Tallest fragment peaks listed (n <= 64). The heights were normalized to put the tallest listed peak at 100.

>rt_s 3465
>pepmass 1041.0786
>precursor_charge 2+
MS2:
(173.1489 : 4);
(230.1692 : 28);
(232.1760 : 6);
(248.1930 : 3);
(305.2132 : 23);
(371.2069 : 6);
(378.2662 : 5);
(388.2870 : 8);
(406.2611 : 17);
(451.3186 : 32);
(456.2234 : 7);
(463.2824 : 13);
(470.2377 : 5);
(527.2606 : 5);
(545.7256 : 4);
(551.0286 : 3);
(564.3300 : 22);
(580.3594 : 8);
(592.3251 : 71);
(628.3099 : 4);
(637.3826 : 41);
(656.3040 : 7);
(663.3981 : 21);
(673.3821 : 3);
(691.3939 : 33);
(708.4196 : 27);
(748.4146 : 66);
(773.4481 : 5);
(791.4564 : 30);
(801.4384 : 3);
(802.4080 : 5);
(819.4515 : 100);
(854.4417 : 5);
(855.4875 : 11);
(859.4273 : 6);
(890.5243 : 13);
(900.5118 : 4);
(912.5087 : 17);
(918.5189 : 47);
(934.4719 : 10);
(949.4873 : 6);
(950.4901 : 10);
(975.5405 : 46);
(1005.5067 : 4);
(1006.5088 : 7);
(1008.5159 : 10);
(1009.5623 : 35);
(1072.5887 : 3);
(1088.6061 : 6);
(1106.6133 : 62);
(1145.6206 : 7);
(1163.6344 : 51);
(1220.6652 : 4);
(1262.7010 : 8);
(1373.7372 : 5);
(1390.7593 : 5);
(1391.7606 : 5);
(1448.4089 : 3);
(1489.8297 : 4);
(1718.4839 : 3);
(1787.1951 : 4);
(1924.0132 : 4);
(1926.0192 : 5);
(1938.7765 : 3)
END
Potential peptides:
1. [+304.2071]-TGEVGAVGPPGFAGEK[+304.2071], 99%
Elemental formula: C81[13C]14H151N19[15N]4O28
Monoisotopic mass: 2080.1450 Da
Explained intensity: 83%
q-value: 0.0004
Protein: Collagen alpha-2(I) chain (COL1A2, P08123)
Protein positions: 831-846
Species: Homo sapiens
Ion assignments: 819.4515 [b6], 592.3251 [b3], 748.4146 [b5], 1106.6133 [y8], 1163.6344 [y9], 918.5189 [b7], 975.5405 [b8], 637.3826 [y3], 1009.5623 [y7], 691.3939 [b4], 451.3186 [y1], 791.4564 [a6], 708.4196 [y4], 305.2132 [cleaved tag], 564.3300 [a3], 663.3981 [a4], 912.5087 [y6], 406.2611 [b1], 463.2824 [b2], 890.5243 [a7], 855.4875 [y5], 1262.7010 [y10], 580.3594 [y2], 1145.6206 [y9-H2O], 1088.6061 [y8-H2O], 378.2662 [a1], 1373.7372 [b12], 527.2606 [internal-PPGFAG], 1391.7606 [y12 13C], 470.2377 [internal-PPGFA], 1390.7593 [y12], 1489.8297 [y13], 900.5118 [b7-H2O], 1072.5887 [b9], 673.3821 [b4-H2O], 801.4384 [b6-H2O]

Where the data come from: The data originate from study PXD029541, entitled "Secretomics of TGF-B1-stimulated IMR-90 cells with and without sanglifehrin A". Sample species: Homo sapiens. Recorded for this sample: strain: IMR-90; material: lung fibroblast culture supernatant (secretome); method: TMT multiplexed, Orbitrap Fusion Lumos; extract: tryptic peptides. The proteins were cleaved with trypsin.